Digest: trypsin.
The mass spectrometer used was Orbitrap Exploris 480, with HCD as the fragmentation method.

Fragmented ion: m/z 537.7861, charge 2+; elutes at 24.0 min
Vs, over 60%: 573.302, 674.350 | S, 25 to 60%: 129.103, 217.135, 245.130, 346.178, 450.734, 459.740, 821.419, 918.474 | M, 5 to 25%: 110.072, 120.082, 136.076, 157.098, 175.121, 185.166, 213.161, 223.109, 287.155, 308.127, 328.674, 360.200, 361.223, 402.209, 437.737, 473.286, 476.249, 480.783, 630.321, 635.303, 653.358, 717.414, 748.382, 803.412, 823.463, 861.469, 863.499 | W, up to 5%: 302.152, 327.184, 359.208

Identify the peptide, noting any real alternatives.
GVPFTPDVSR (99%)

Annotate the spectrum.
{"573.302": "y5", "674.350": "y6", "459.740": "y8^2", "217.135": "PF-CO internal", "245.130": "PF internal", "821.419": "y7", "129.103": "a2", "450.734": "y8-H2O^2", "918.474": "y8", "346.178": "PFT internal", "328.674": "y6-H2O^2", "175.121": "y1", "361.223": "y3", "157.098": "b2", "120.082": "imm F", "287.155": "y5^2", "803.412": "y7-H2O", "402.209": "y7-H2O^2", "476.249": "y4"}

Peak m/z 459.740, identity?
m/z 459.740 = y8^2; the last 8 residues (PFTPDVSR), charge 2+.

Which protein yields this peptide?
YicC family protein (C3Y92_05495, A0A4P6HIS1, Solidesulfovibrio carbinolicus), residues 100 to 109.

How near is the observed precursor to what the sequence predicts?
m/z calculated: 537.7826. Resulting error: +6.6 ppm.